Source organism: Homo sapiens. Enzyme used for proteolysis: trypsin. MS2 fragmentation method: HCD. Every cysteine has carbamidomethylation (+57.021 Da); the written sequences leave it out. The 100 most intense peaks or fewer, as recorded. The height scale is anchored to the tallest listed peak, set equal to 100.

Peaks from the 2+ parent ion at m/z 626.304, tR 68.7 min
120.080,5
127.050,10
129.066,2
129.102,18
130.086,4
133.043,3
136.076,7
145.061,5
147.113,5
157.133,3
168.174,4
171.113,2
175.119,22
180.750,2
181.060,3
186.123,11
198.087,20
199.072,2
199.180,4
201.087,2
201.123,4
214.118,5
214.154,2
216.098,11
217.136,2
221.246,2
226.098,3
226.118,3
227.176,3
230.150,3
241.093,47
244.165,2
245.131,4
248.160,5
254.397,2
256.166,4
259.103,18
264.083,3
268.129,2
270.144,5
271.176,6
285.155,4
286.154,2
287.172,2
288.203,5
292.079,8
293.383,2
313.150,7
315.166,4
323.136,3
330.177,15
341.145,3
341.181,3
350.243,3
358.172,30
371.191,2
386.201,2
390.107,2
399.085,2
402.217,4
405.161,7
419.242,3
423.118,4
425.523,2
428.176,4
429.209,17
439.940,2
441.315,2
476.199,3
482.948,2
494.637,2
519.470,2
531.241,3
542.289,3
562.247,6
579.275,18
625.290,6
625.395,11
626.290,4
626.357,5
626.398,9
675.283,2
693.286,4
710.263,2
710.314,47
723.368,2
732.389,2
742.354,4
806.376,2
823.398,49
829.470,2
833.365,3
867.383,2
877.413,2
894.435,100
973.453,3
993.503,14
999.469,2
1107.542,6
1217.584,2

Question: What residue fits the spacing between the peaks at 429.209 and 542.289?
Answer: The peaks are 113.080 apart, matching leucine or isoleucine (L/I) with residue mass 113.084.

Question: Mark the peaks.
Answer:
ion	m/z
imm. C(cam)	133.043
b1	145.061
int. VA	171.113
y1	175.119
int. NV-CO	186.123
int. NV	214.118
int. LM-CO	217.136
b2-H2O	241.093
int. LM	245.131
b2	259.103
int. MC-CO	264.083
y2-NH3	271.176
int. NVA	285.155
y2	288.203
int. MC	292.079
a3	330.177
b3-NH3	341.145
b3	358.172
y3-NH3	402.217
int. LMC	405.161
y3	419.242
int. MCM	423.118
b4	429.209
int. ALMC	476.199
b5	542.289
y4-NH3	562.247
y4	579.275
y5-NH3	693.286
y5	710.314
y6-NH3	806.376
y6	823.398
b7	833.365
y7-NH3	877.413
y7	894.435
y8	993.503
y9	1107.542

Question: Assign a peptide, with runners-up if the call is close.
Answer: [Carbamyl]-TNVALMCMLR (0.99)

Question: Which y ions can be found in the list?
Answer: y1, y2, y3, y4, y5, y6, y7, y8 and y9.

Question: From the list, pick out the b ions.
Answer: b1, b2, b3, b4, b5 and b7.